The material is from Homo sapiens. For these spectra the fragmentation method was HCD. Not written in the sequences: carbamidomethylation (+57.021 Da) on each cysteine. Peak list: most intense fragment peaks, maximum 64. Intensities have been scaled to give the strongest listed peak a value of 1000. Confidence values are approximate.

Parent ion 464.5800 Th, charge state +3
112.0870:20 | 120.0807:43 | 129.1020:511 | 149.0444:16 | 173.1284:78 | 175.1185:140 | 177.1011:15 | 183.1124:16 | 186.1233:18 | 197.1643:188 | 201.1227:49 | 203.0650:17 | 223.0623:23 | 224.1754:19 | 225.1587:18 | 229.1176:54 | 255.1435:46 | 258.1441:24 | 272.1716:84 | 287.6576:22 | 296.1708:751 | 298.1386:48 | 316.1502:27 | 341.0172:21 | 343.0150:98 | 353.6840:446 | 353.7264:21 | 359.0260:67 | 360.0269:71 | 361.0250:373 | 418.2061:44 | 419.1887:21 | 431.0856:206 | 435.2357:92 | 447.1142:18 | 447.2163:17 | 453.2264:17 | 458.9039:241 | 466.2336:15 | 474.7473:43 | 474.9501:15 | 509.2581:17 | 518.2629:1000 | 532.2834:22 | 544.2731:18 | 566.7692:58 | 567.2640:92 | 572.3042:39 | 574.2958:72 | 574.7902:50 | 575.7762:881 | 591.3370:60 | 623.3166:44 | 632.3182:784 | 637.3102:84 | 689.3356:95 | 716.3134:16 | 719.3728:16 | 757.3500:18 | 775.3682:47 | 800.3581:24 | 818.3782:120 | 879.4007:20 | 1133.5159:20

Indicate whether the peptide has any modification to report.
No, nothing to report.

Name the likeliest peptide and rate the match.
KIDSIEDRYPR
Estimated probability: 99%

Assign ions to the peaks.
112.0870: immonium R-NH3; 173.1284: int SI-CO; 175.1185: y(1); 183.1124: int SI-H2O; 201.1227: int SI; 203.0650: int DS; 224.1754: b(2)-H2O; 225.1587: b(2)-NH3; 229.1176: int ID; 255.1435: y(2)-NH3; 272.1716: y(2); 287.6576: y(4)-NH3++; 296.1708: y(4)++; 298.1386: int IDS-H2O; 316.1502: int IDS; 353.6840: y(5)++; 418.2061: y(6)++; 435.2357: y(3); 458.9039: prec-NH3+++; 466.2336: y(7)-NH3++; 474.7473: y(7)++; 509.2581: y(8)-H2O++; 518.2629: y(8)++; 566.7692: y(9)-H2O++; 567.2640: y(9)-NH3++; 575.7762: y(9)++; 591.3370: y(4); 623.3166: y(10)-H2O++; 632.3182: y(10)++; 689.3356: y(5)-NH3; 818.3782: y(6)-NH3; 1133.5159: y(9)-NH3

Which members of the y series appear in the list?
y1, y2, y3, y4, y5, y6, y7, y8, y9 and y10.

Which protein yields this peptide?
FAS-associated death domain protein (FADD, Q13158), residues 125 to 135.

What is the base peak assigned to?
The ion observed at m/z 518.2629 is y(8)++. It represents the last 8 residues (SIEDRYPR), charge 2+.